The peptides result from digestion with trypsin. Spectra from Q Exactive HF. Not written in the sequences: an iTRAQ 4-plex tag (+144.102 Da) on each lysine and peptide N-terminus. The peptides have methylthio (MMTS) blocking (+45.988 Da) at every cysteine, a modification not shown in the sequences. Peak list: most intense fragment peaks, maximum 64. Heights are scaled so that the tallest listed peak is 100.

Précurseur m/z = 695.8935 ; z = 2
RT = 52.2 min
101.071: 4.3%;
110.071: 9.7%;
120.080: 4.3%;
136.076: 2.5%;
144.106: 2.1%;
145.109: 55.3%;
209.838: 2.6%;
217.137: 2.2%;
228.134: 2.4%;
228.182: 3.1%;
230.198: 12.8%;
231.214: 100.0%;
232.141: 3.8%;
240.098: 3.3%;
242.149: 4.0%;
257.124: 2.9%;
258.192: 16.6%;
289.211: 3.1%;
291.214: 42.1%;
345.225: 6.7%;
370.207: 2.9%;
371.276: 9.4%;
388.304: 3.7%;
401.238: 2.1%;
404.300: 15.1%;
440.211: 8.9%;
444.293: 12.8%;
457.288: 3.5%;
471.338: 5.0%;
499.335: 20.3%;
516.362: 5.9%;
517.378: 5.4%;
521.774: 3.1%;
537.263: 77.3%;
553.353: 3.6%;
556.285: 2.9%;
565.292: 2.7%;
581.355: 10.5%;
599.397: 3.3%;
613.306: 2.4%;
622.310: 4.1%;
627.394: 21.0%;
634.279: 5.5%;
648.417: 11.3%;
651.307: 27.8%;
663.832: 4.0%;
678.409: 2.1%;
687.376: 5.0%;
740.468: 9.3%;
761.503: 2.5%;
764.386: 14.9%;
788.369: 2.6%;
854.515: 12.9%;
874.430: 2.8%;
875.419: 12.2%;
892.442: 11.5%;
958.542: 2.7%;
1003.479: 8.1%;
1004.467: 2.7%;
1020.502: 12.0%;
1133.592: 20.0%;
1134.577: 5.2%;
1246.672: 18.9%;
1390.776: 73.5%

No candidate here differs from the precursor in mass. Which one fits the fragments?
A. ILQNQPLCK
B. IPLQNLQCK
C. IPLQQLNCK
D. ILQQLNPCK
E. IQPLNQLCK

The peptide is ILQQLNPCK (D). b and y ions with a match: 8 for A, 4 for B, 4 for C, 14 for D and 4 for E.

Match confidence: 0.99
Peak identities: 537.263 y3, 1390.776 p, 145.109 intact tag, 291.214 y1, 651.307 y4, 627.394 b4, 499.335 b3, 1133.592 y8, 258.192 b1, 764.386 y5, 854.515 b6, 230.198 a1, 875.419 y6-NH3, 1020.502 y7, 892.442 y6, 371.276 b2, 740.468 b5, 440.211 y2, 1003.479 y7-NH3, 634.279 y4-NH3, 687.376 p-NH3++, 471.338 a3, 101.071 Q immonium, 242.149 LQ internal, 599.397 a4, 257.124 QQ internal, 370.207 LQQ internal, 228.134 LN internal